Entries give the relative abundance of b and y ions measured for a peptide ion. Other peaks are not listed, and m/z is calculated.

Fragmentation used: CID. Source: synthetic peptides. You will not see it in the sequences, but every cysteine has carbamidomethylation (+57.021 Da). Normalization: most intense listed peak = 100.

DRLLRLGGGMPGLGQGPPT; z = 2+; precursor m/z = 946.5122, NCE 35
272.14		1 "b2"
314.17		3 "y3"
371.19		1 "y4"
385.22		1 "b3"
498.30		1 "b4"
499.25		1 "y5"
535.30		1 "b10^2+"
556.27		1 "y6"
583.83		1 "b11^2+"
612.34		2 "b12^2+"
654.40		1 "b5"
668.88		1 "b13^2+"
669.36		1 "y7"
697.39		2 "b14^2+"
697.86		2 "y15^2+"
726.38		1 "y8"
754.41		1 "y16^2+"
761.42		4 "b15^2+"
767.49		1 "b6"
789.93		10 "b16^2+"
810.95		1 "y17^2+"
823.43		17 "y9"
824.51		5 "b7"
838.46		4 "b17^2+"
881.53		3 "b8"
886.98		6 "b18^2+"
889.00		100 "y18^2+"
938.55		3 "b9"
954.47		1 "y10"
1011.49		1 "y11"
1068.51		1 "y12"
1069.59		2 "b10"
1125.54		1 "y13"
1166.65		1 "b11"
1223.67		1 "b12"
1238.62		1 "y14"
1336.75		1 "b13"
1393.77		1 "b14"
1394.72		1 "y15"
1507.80		1 "y16"
1521.83		1 "b15"
1578.85		1 "b16"
1620.89		2 "y17"

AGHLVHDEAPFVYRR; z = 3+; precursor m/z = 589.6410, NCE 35
175.12		2 "y1"
190.11		1 "b4^2+"
239.64		1 "b5^2+"
266.12		17 "b3"
297.18		1 "y4^2+"
308.17		1 "b6^2+"
331.22		1 "y2"
365.69		1 "b7^2+"
370.71		1 "y5^2+"
379.21		15 "b4"
419.24		10 "y6^2+"
430.21		3 "b8^2+"
454.76		46 "y7^2+"
465.73		4 "b9^2+"
478.28		19 "b5"
494.28		3 "y3"
514.25		2 "b10^2+"
519.28		34 "y8^2+"
576.79		15 "y9^2+"
593.35		1 "y4"
615.34		4 "b6"
645.32		89 "y10^2+"
694.86		78 "y11^2+"
730.36		11 "b7"
740.42		1 "y5"
751.40		100 "y12^2+"
796.90		10 "b14^2+"
819.93		18 "y13^2+"
837.47		2 "y6"
848.44		1 "y14^2+"
859.41		12 "b8"
908.51		2 "y7"
930.44		5 "b9"
1037.55		1 "y8"
1152.58		1 "y9"
1174.56		1 "b11"
1273.63		1 "b12"
1436.70		1 "b13"

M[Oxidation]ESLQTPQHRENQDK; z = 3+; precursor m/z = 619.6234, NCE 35
262.14		1 "y2"
277.09		9 "b2"
317.15		1 "y5^2+"
364.12		6 "b3"
395.20		1 "y6^2+"
463.73		2 "y7^2+"
477.20		2 "b4"
504.24		3 "y4"
527.75		4 "y8^2+"
534.74		1 "b9^2+"
576.28		28 "y9^2+"
605.26		6 "b5"
612.79		6 "b10^2+"
626.81		11 "y10^2+"
633.28		1 "y5"
677.31		1 "b11^2+"
690.83		14 "y11^2+"
706.31		2 "b6"
734.34		1 "b12^2+"
747.38		37 "y12^2+"
789.38		1 "y6"
790.89		100 "y13^2+"
803.36		1 "b7"
855.88		15 "b14^2+"
926.44		1 "y7"
931.42		1 "b8"
1054.50		1 "y8"
1068.48		1 "b9"
1151.56		1 "y9"
1252.60		1 "y10"

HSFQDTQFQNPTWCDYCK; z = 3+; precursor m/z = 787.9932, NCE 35
225.10		3 "b2"
235.61		1 "y3^2+"
250.62		1 "b4^2+"
293.12		2 "y4^2+"
307.14		9 "y2"
308.13		4 "b5^2+"
358.65		4 "b6^2+"
372.17		6 "b3"
373.14		5 "y5^2+"
466.18		6 "y6^2+"
470.21		14 "y3"
496.22		32 "b8^2+"
500.23		10 "b4"
560.25		22 "b9^2+"
565.23		100 "y8^2+"
585.23		25 "y4"
615.25		13 "b5"
617.27		97 "b10^2+"
622.25		43 "y9^2+"
665.79		26 "b11^2+"
686.28		31 "y10^2+"
716.30		60 "b6"
716.32		60 "b12^2+"
745.26		63 "y5"
759.81		64 "y11^2+"
809.36		31 "b13^2+"
823.84		7 "y12^2+"
844.36		60 "b7"
874.36		8 "y13^2+"
889.37		31 "b14^2+"
931.34		39 "y6"
946.89		12 "b15^2+"
991.43		22 "b8"
1028.42		36 "b16^2+"
1032.39		18 "y7"
1069.44		4 "y16^2+"
1108.43		25 "b17^2+"
1119.49		32 "b9"
1129.44		81 "y8"
1233.53		45 "b10"
1243.49		36 "y9"
1330.58		2 "b11"
1371.55		3 "y10"
1431.63		2 "b12"
1518.61		1 "y11"
1617.71		1 "b13"

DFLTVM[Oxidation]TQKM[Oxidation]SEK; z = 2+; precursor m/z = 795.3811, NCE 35
263.10		40 "b2"
276.16		14 "y2"
363.19		24 "y3"
376.19		24 "b3"
434.22		4 "y7^2+"
477.23		38 "b4"
510.22		34 "y4"
557.27		30 "y9^2+"
576.30		100 "b5"
607.79		56 "y10^2+"
614.29		10 "b10^2+"
638.32		35 "y5"
657.81		10 "b11^2+"
722.33		24 "b12^2+"
723.34		80 "b6"
766.38		48 "y6"
824.39		5 "b7"
867.42		49 "y7"
952.44		47 "b8"
1014.46		54 "y8"
1080.54		5 "b9"
1113.53		50 "y9"
1214.58		18 "y10"
1227.57		2 "b10"
1314.61		2 "b11"
1327.66		1 "y11"
1443.65		5 "b12"

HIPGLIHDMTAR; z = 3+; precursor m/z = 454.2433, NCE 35
174.11		1 "y3^2+"
175.12		1 "y1"
203.12		1 "b4^2+"
239.63		1 "y4^2+"
246.16		1 "y2"
251.15		17 "b2"
297.14		1 "y5^2+"
316.20		1 "b6^2+"
347.20		1 "y3"
348.20		1 "b3"
365.67		9 "y6^2+"
384.73		4 "b7^2+"
405.22		1 "b4"
422.21		1 "y7^2+"
442.24		3 "b8^2+"
478.24		3 "y4"
478.75		3 "y8^2+"
507.26		2 "y9^2+"
507.76		2 "b9^2+"
518.31		3 "b5"
555.79		100 "y10^2+"
558.29		1 "b10^2+"
593.27		7 "y5"
612.33		6 "y11^2+"
631.39		4 "b6"
730.33		4 "y6"
768.45		1 "b7"
843.41		1 "y7"
956.50		1 "y8"
1013.52		1 "y9"
1014.52		1 "b9"

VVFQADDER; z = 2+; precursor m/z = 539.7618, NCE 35
175.12		1 "y1"
199.14		16 "b2"
303.13		1 "y5^2+"
304.16		17 "y2"
346.21		7 "b3"
367.16		1 "y6^2+"
419.19		3 "y3"
440.69		100 "y7^2+"
474.27		8 "b4"
490.23		4 "y8^2+"
534.22		11 "y4"
545.31		2 "b5"
605.25		29 "y5"
660.34		3 "b6"
733.31		21 "y6"
775.36		10 "b7"
880.38		78 "y7"
904.40		1 "b8"
979.45		2 "y8"

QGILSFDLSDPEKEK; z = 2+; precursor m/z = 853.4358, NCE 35
276.16		3 "y2"
299.17		5 "b3"
404.25		7 "y3"
412.26		2 "b4"
416.71		1 "y7^2+"
473.25		1 "y8^2+"
499.29		1 "b5"
530.76		1 "y9^2+"
533.29		2 "y4"
630.35		100 "y5"
646.36		1 "b6"
647.81		7 "y11^2+"
704.35		8 "y12^2+"
715.86		1 "b13^2+"
745.37		16 "y6"
760.90		6 "y13^2+"
761.38		12 "b7"
780.38		6 "b14^2+"
789.41		6 "y14^2+"
832.40		17 "y7"
874.47		2 "b8"
945.49		30 "y8"
961.50		1 "b9"
1060.52		22 "y9"
1076.53		28 "b10"
1173.58		1 "b11"
1207.58		16 "y10"
1294.62		16 "y11"
1302.62		3 "b12"
1407.70		10 "y12"
1430.72		1 "b13"
1520.78		1 "y13"
1559.76		1 "b14"
1577.81		1 "y14"

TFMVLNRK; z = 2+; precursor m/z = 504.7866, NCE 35
147.11		1 "y1"
249.12		50 "b2"
265.67		1 "y4^2+"
303.21		6 "y2"
315.21		3 "y5^2+"
380.16		29 "b3"
380.73		89 "y6^2+"
417.26		29 "y3"
431.73		4 "b7^2+"
454.26		28 "y7^2+"
479.23		14 "b4"
530.34		77 "y4"
592.32		5 "b5"
629.41		76 "y5"
706.36		11 "b6"
760.45		100 "y6"
862.46		14 "b7"
907.52		1 "y7"

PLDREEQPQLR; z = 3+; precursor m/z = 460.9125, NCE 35
175.12		3 "y1"
211.14		9 "b2"
241.64		1 "b4^2+"
257.16		21 "y4^2+"
288.20		5 "y2"
306.16		5 "b5^2+"
321.19		1 "y5^2+"
326.17		3 "b3"
370.68		13 "b6^2+"
416.26		8 "y3"
434.71		80 "b7^2+"
450.23		1 "y7^2+"
482.27		2 "b4"
483.24		2 "b8^2+"
513.31		100 "y4"
528.28		16 "y8^2+"
547.27		5 "b9^2+"
585.80		83 "y9^2+"
603.81		1 "b10^2+"
611.31		2 "b5"
641.37		7 "y5"
642.34		65 "y10^2+"
740.36		10 "b6"
770.42		1 "y6"
868.42		12 "b7"
899.46		1 "y7"
1093.53		1 "b9"

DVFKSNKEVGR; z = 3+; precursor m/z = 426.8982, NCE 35
166.11		1 "y3^2+"
175.12		1 "y1"
215.10		7 "b2"
232.14		5 "y2"
245.64		1 "b4^2+"
289.15		1 "b5^2+"
294.68		1 "y5^2+"
331.21		12 "y3"
346.17		1 "b6^2+"
351.70		1 "y6^2+"
362.17		1 "b3"
395.21		5 "y7^2+"
410.22		1 "b7^2+"
459.26		7 "y8^2+"
460.25		14 "y4"
474.74		4 "b8^2+"
490.27		1 "b4"
524.28		13 "b9^2+"
532.80		100 "y9^2+"
552.79		1 "b10^2+"
577.30		1 "b5"
582.33		1 "y10^2+"
588.35		3 "y5"
691.34		1 "b6"
702.39		1 "y6"
789.42		2 "y7"
819.44		1 "b7"
917.52		1 "y8"
948.48		1 "b8"